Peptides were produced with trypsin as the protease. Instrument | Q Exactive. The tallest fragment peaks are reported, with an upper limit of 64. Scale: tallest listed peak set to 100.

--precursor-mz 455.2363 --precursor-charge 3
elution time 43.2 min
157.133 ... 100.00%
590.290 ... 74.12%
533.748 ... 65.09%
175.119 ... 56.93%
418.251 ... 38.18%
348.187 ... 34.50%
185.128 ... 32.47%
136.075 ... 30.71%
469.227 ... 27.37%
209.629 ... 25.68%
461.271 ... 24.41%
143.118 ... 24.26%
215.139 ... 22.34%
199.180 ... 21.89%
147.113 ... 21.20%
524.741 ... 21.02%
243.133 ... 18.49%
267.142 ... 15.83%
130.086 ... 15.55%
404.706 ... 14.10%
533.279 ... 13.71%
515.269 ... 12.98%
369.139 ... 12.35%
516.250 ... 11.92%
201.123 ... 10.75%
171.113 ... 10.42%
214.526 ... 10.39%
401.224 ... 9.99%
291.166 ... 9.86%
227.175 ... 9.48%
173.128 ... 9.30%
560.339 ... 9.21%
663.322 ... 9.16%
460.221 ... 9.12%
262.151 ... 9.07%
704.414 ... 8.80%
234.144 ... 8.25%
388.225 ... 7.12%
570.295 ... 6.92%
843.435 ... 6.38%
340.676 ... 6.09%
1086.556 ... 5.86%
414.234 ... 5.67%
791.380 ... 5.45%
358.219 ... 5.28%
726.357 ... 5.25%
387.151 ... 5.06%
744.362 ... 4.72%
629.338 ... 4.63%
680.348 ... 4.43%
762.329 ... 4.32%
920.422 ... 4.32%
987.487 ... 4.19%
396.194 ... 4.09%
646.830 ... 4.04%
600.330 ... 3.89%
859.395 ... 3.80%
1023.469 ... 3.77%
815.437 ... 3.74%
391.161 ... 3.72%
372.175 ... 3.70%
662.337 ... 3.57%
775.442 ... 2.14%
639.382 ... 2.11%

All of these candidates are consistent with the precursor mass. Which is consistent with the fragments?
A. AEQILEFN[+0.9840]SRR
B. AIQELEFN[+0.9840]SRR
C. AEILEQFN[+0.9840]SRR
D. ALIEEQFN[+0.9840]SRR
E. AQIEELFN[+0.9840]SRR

ALIEEQFN[+0.9840]SRR, candidate D.

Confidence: very strong
Assignments:
a2 157.133
y1 175.119
b2 185.128
internal LI-CO 199.180
y3^2 209.629
internal IE-CO 215.139
internal LI 227.175
internal IE 243.133
y4^2 267.142
y5^2 340.676
internal EEQ-H2O 369.139
internal IEE 372.175
internal EEQ 387.151
internal QFN[+0.9840] 391.161
y6-NH3^2 396.194
y3-NH3 401.224
y6^2 404.706
y3 418.251
y7-H2O^2 460.221
y7^2 469.227
y4-H2O 515.269
y4-NH3 516.250
y8-H2O^2 524.741
y4 533.279
y8^2 533.748
y9^2 590.290
y10^2 646.830
y5-H2O 662.337
y5-NH3 663.322
y5 680.348
y6-NH3 791.380
y7-NH3 920.422